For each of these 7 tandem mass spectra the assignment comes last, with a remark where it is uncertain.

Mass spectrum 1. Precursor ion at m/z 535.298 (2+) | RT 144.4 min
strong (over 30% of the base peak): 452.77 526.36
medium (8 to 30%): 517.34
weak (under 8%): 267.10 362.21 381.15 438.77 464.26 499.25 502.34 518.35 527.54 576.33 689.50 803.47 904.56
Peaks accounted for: 267.10 y2+ +TF, 381.15 y3+ +N, 576.33 b3+ +(tmt)-AFQ, 689.50 b4+ +I, 803.47 b5+ +N, 904.56 b6+ +T, 526.36 precursor-H2O++
Peptide candidates:
* (tmt)-AFQINTF, probable, 85%
* something unlisted, unlikely, 15%
Intensity explained: 65% | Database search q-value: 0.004 | Order taken from the database: A1-Q3

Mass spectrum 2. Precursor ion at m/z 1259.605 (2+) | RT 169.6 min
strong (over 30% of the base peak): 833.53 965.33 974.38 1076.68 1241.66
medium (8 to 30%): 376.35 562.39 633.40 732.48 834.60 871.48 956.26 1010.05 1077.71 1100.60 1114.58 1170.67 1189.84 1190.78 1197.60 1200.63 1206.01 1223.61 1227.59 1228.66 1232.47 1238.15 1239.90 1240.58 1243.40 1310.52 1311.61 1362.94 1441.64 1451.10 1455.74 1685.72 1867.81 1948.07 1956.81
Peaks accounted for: 376.35 y1+ +K(tmt), 833.53 y4+ +M(ox)YF, 562.39 b3+ +(tmt)-DC(cam)G, 633.40 b4+ +A, 1100.60 y7-NH3+, 1170.67 y8-H2O+, 1311.61 b10-H2O+, 834.60 y4+ M+1
Peptide candidates:
* (tmt)-DC(cam)GAPC(cam)EPGRANGLM(ox)YFK(tmt) selected as M+1, unlikely, 30%
* (tmt)-DC(cam)GAPC(cam)EPGRAN(deam)GLM(ox)YFK(tmt), unlikely, 25%
* something unlisted, possible, 45%
A deamidated peptide is hard to tell from a heavier isotope of the unmodified one.

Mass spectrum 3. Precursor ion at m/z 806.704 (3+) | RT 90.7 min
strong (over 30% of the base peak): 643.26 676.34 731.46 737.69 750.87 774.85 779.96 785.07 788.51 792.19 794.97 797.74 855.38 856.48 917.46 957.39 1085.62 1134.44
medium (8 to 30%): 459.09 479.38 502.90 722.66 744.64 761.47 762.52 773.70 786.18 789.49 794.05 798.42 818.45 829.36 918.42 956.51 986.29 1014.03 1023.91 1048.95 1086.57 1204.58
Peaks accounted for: 855.38 y7+, 1085.62 y9+ +ET, 750.87 y13++, 829.36 y15++ +GV, 761.47 b5+, 818.45 b6+ +G, 917.46 b7+ +V, 502.90 b8++ +S, 1204.58 b10+ +EA, 731.46 b12++ +QE, 1048.95 b18++, 643.26 y5+ or y11++, 956.51 y8+ or b16++, 918.42 b7+ M+1
Peptide candidates:
* (tmt)-GEDDDGVSEAQETPDHAIFR selected as M+1, likely, 65%
* (tmt)-GEDDDGVSEAQ(deam)ETPDHAIFR, unlikely, 10%
* something unlisted, unlikely, 25%
A deamidated peptide is hard to tell from a heavier isotope of the unmodified one.

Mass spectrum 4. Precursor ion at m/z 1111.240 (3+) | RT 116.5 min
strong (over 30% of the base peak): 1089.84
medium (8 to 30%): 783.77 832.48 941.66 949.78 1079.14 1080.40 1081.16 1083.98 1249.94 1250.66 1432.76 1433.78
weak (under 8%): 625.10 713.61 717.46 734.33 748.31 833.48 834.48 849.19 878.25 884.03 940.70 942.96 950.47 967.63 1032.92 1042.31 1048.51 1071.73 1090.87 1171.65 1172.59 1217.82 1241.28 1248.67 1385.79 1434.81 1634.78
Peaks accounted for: 734.33 y5+, 1248.67 y10+, 625.10 y10++, 1432.76 y12+ +PS, 713.61 b10++, 849.19 b13++ +SAI, 949.78 b15++ +SN, 1089.84 b18++ +PSP, 1081.16 b18-H2O++
Peptide candidates:
* (tmt)-LWTHTSDQQVSAISNPSPC(cam)ASVTAEGK(tmt) selected as M+2, possible, 55%
* (tmt)-LWTHTSDQQVSAISN(deam)PSPC(cam)ASVTAEGK(tmt) selected as M+1, unlikely, 15%
* something unlisted, unlikely, 30%
A deamidated peptide is hard to tell from a heavier isotope of the unmodified one.

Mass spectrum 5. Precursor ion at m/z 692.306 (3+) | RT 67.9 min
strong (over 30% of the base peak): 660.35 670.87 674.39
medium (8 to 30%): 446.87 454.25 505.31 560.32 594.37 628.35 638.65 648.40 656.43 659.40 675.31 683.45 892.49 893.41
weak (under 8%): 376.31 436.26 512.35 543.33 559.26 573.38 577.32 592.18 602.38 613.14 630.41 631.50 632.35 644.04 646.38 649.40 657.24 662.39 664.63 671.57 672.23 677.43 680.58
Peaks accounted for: nothing assigned
Peptide candidates: no peptide assigned

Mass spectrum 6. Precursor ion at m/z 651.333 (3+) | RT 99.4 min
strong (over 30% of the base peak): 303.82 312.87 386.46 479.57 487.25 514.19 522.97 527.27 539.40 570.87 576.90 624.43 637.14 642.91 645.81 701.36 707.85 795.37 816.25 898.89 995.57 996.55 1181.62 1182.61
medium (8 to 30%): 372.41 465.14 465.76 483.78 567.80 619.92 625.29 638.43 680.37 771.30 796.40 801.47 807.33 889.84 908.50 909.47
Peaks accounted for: 680.37 y5+, 795.37 y6+ +D, 908.50 y7+ +I, 995.57 y8+ +S, 1181.62 y9+ +W, 487.25 b2+ +(tmt)-KE, 624.43 b3+ +H, 312.87 b3++, 386.46 b4++ +F, 479.57 b5++ +W, 522.97 b6++ +S, 637.14 b8++ +ID, 701.36 b9++ +Q, 816.25 b11++ +TE, 889.84 b12++ +F, 796.40 y6+ M+1
Peptide candidates:
* (tmt)-KEHFWSIDQTEFR, likely, 80%
* K(tmt)EHFWSIDQTEFR, unlikely, 15%
The site of the modification is ambiguous.

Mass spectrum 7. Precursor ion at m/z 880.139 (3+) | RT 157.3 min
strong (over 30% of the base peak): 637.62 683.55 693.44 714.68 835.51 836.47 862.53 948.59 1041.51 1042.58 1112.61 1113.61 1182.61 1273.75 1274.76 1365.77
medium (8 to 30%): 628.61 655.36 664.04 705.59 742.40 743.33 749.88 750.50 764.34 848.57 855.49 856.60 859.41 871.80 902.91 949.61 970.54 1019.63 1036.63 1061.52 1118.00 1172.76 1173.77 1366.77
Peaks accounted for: 655.36 y5+, 742.40 y6+ +S, 855.49 y7+ +L, 970.54 y8+ +D, 1112.61 y10+ +AA, 1365.77 y13+ +PGV, 683.55 y13++, 902.91 y17++, 835.51 b5+, 948.59 b6+ +I, 1019.63 b7+ +A, 1172.76 b8+ +H(ox), 1273.75 b9+ +T, 637.62 b9++, 714.68 b11++ +PG, 764.34 b12++ +V, 1061.52 b18++, 1118.00 b19++ +I, 1182.61 b20++ +E, 705.59 b11-H2O++, 1041.51 y9+ or y19++, 856.60 y7+ M+1, 949.61 b6+ M+1, 1113.61 y10+ M+1, 1173.77 b8+ M+1, 1366.77 y13+ M+1
Peptide candidates:
* (tmt)-LTLYDIAH(ox)TPGVAADLSHIETR, likely, 75%
* something unlisted, unlikely, 25%

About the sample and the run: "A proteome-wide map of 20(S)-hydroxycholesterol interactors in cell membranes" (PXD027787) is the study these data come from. The sample derives from Mus musculus. enzyme=trypsin. Fragmentation technique: CID. Expect fragment mass errors of up to 0.5 m/z.